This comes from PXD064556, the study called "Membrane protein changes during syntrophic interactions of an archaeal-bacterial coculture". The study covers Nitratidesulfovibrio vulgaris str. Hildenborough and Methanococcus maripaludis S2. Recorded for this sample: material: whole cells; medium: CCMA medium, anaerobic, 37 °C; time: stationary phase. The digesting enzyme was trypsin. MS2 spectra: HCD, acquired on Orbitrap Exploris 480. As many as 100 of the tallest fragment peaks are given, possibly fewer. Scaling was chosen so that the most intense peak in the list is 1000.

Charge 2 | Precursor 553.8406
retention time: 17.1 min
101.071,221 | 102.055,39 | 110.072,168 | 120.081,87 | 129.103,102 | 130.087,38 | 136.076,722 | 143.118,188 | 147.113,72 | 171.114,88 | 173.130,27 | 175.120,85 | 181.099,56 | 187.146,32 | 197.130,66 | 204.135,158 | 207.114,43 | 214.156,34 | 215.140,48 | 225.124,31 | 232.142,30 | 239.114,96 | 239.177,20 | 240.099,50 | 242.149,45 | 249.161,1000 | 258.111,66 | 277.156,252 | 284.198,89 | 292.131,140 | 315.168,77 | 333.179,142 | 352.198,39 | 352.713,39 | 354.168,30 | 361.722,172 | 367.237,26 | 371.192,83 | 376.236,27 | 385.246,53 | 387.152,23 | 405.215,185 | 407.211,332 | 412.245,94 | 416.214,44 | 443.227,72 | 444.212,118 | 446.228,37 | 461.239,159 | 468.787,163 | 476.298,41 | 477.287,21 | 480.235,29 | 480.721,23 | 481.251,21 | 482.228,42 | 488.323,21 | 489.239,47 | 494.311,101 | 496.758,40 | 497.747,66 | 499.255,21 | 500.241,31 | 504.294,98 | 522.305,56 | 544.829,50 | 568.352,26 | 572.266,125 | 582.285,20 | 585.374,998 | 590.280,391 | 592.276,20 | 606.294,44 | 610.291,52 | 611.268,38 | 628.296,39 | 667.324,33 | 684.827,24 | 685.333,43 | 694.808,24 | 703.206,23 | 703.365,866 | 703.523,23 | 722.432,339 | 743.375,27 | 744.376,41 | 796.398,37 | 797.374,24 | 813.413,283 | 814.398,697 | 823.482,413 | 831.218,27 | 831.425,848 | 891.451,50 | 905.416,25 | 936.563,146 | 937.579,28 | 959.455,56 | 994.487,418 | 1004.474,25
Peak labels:
y1 +R: 175.12
y4 +TVL: 488.32
y5 +P: 585.37
y6 +H: 722.43
y6++: 361.72
y7 +T: 823.48
y7++: 412.25
y8 +I: 936.56
y8++: 468.79
b2 +GI: 171.11
b3 +I: 284.20
b4 +T: 385.25
b5 +H: 522.31
y5-NH3: 568.35
y6-H2O++: 352.71
b4-H2O: 367.24
b5-H2O: 504.29
a2: 143.12
a5: 494.31
p-H2O++: 544.83
internal ITH: 352.20
Imm-H: 110.07
Match: GIITHPTVLR
Chance of being right: 99%
PTMs: none | Formula: C50H87N15O13 | Calculated mass: 1105.6608 Da | Share of listed intensity explained: 27% | Cleavages seen: 6 of 9 | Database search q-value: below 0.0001 | Precursor neutral mass: 1105.667 Da | Stretches of unproven order: G1-I2, T7-L9
Another precursor seems to contribute: LYQLEQEGK/2 at m/z 554.29, with y1 147.11, y2 204.14, b2 277.16, y3 333.18, b3 405.22, y4 461.24, y5 590.28, y6 703.37, y7 831.43, y8 994.49